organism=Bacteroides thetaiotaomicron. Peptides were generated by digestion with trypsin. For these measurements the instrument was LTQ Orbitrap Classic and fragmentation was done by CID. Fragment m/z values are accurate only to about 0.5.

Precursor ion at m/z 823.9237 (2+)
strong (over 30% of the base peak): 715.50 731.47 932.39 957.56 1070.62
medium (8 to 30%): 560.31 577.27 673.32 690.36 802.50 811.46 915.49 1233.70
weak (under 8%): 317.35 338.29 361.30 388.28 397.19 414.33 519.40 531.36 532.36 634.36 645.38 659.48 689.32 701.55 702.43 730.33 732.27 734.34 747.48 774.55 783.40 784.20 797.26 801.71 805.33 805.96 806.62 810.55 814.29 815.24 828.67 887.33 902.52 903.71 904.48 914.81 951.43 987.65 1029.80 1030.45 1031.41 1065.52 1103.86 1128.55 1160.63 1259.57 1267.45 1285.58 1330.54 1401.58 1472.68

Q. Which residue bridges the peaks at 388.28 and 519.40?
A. It works out to 131.12, which fits methionine (M) (residue mass 131.04).

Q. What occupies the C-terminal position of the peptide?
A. R (arginine).

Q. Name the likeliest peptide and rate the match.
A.
#1 ANPMYLELPVMAAAR, probability 99%

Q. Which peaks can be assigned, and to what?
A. [(715.50, "y7"), (731.47, "y13 2+"), (932.39, "b8"), (957.56, "y9"), (1070.62, "y10"), (690.36, "b6"), (1233.70, "y11"), (802.50, "b7-NH3"), (577.27, "b5"), (673.32, "b6-NH3"), (915.49, "b8-NH3"), (560.31, "b5-NH3"), (811.46, "y8-NH3"), (1330.54, "b12"), (1259.57, "b11"), (388.28, "y4"), (519.40, "y5"), (810.55, "y8-H2O"), (1401.58, "b13"), (414.33, "b4"), (317.35, "y3"), (1128.55, "b10"), (1472.68, "b14"), (397.19, "b4-NH3")]

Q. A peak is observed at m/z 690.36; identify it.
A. m/z 690.36 represents b6, namely the first 6 residues (ANPMYL), charge 1+.

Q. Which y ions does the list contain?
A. y3, y4, y5, y7, y9, y10, y11 and y13.

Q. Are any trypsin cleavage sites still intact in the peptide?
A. No site was missed.